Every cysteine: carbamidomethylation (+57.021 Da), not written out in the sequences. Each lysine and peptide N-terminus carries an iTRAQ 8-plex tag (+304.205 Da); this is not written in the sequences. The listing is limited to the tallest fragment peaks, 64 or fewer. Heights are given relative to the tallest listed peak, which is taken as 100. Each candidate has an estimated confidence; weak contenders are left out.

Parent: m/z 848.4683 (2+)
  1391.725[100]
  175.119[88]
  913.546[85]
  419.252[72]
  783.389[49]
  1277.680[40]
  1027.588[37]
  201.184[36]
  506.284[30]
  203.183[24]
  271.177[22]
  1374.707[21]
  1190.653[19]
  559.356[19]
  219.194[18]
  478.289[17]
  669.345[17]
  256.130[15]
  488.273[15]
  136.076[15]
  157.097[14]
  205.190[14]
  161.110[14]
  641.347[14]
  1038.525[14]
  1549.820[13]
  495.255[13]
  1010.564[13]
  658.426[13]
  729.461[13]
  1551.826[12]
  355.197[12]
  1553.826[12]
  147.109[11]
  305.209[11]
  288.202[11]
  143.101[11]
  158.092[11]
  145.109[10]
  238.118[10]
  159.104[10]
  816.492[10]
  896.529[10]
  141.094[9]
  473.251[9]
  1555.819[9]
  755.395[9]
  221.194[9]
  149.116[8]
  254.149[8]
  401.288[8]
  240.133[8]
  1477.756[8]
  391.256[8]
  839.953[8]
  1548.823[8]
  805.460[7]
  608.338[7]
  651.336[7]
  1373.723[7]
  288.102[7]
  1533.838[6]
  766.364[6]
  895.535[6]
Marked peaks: 175.12 y1; 288.20 y2; 401.29 y3; 559.36 y5; 658.43 y6; 729.46 y7; 816.49 y8; 913.55 y9; 1027.59 y10; 1190.65 y11; 1277.68 y12; 419.25 b1; 506.28 b2; 669.35 b3; 783.39 b4; 1038.53 b7; 158.09 y1-NH3; 271.18 y2-NH3; 895.54 y9-H2O; 896.53 y9-NH3; 1010.56 y10-NH3; 488.27 b2-H2O; 651.34 b3-H2O; 766.36 b4-NH3; 1391.73 b11-NH3; 391.26 a1; 478.29 a2; 641.35 a3; 755.40 a4; 839.95 parent-NH3++; 157.10 int. VG; 238.12 int. PSA-H2O; 256.13 int. PSA; 355.20 int. PSAV; 136.08 imm Y
Candidates: {"NSYNPSAVGTIIR": 0.99}
Mods: only the fixed ones
Calculated monoisotopic mass: 1694.9258 Da
Bonds covered: 11 of 12
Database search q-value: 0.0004
Protein: Aspartate kinase (A0A172E6T9)
Location: 144-156
Species: Phaeodactylum tricornutum
Precursor neutral mass: 1694.922 Da
Stretches of unproven order: G9-T10

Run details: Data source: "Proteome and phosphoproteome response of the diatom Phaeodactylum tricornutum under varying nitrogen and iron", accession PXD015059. Sample species: Phaeodactylum tricornutum. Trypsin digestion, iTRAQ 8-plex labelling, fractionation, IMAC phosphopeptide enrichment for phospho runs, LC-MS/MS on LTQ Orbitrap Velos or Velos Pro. Experimental condition: material: cells. Enzymatic digestion was performed using trypsin. The mass spectrometer was LTQ Orbitrap Velos.